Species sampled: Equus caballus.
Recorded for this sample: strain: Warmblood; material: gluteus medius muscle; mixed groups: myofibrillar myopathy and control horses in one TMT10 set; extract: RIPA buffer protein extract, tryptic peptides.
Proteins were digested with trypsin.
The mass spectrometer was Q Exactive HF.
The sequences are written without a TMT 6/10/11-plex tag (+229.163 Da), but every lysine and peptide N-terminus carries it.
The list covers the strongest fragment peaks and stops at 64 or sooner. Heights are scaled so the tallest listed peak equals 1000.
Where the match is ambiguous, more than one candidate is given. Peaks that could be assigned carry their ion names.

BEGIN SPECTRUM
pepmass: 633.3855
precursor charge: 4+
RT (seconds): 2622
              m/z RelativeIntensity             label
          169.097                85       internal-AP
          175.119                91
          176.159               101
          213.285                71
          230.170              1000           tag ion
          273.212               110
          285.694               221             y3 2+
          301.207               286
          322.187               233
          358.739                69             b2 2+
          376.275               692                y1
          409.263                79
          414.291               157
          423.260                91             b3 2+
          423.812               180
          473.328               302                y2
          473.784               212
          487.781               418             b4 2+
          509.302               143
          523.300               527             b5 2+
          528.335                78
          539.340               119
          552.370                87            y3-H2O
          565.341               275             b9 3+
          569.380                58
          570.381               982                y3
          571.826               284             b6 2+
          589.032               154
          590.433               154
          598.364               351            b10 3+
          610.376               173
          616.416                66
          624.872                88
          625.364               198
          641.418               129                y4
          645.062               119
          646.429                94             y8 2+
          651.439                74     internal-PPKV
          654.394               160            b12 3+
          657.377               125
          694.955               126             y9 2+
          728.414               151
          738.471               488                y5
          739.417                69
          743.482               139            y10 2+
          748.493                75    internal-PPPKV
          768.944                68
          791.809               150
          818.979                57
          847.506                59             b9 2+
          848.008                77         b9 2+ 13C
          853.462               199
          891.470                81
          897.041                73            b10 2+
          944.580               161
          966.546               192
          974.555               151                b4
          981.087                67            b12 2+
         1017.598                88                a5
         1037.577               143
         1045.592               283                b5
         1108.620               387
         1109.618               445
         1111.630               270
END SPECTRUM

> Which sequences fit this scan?
KEEEAPPPKVPAPPK
Probability: 0.99
Could also be: none

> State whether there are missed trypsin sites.
2 missed, following K1 and K9.

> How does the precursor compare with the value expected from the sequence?
The m/z should be 633.3908 in theory, so the error is -8.4 ppm.